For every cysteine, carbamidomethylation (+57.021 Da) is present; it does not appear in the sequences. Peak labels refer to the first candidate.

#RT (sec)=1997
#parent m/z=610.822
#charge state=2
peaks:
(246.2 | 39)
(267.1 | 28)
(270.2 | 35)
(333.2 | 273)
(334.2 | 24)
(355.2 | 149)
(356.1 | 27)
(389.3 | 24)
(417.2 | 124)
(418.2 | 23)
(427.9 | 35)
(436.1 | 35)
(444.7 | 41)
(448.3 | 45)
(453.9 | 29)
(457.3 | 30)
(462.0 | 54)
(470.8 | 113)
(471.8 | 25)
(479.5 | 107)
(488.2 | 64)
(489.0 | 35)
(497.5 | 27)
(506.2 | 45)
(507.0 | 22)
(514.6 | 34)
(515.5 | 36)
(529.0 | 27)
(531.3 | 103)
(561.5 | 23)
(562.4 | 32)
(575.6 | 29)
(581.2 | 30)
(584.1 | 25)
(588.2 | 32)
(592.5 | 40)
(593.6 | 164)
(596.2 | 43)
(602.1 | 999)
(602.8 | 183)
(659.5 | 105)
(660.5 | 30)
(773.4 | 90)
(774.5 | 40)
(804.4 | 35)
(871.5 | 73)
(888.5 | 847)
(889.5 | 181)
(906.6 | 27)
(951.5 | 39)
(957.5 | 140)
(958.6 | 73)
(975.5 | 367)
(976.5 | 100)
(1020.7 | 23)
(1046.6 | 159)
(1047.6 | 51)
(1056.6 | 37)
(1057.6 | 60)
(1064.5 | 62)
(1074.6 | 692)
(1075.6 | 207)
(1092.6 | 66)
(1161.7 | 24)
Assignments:
| m/z | ion |
|---|---|
| 246.2 | y2 |
| 270.2 | b2 |
| 333.2 | y3 |
| 389.3 | a3 |
| 417.2 | b3 |
| 418.2 | b3 iso1 |
| 448.3 | y4 |
| 531.3 | b4 |
| 562.4 | y5 |
| 602.1 | prec-H2O++ |
| 659.5 | b5 |
| 660.5 | b5 iso1 |
| 773.4 | b6 |
| 774.5 | b6 iso1 |
| 804.4 | y7 |
| 871.5 | b7-NH3 |
| 888.5 | b7 |
| 889.5 | b7 iso1 |
| 951.5 | y8 |
| 957.5 | b8-H2O |
| 975.5 | b8 |
| 976.5 | b8 iso1 |
| 1046.6 | y9-H2O or a9 |
| 1057.6 | b9-NH3 |
| 1064.5 | y9 |
| 1074.6 | b9 |
| 1075.6 | b9 iso1 |
Best hit: RLFNQNDSVK
How sure: confident
Competing matches: none close
Elemental formula: C52H85N17O17 | Calculated mass: 1219.6309 Da | Bonds covered: 9 of 9 | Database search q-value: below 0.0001 | From protein: 5-methyltetrahydropteroyltriglutamate--homocysteine methyltransferase (metE, A6QE38) | Residues: 356-365 | Species: Staphylococcus aureus | Precursor neutral mass: 1219.629 Da | Order not shown by the fragments: none

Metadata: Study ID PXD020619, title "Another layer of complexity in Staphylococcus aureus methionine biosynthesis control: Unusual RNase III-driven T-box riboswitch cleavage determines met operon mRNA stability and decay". The material is from Staphylococcus aureus subsp. aureus str. Newman. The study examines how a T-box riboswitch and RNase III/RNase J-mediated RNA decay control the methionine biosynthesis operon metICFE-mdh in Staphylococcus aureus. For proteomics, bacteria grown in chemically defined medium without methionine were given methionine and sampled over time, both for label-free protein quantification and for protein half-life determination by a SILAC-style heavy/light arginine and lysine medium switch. Glass-bead lysis, TCEP reduction, iodoacetamide alkylation, tryptic in-solution digest, C18 ZipTip desalting; nanoLC (20 cm C18, 180 min acetonitrile gradient) on Orbitrap Elite/Velos Pro, full scan at 60,000 resolution, top-20 CID MS/MS in ion trap. Enzymatic digestion was performed using trypsin. Fragmentation by CID. Expect fragment mass errors of up to 0.5 m/z.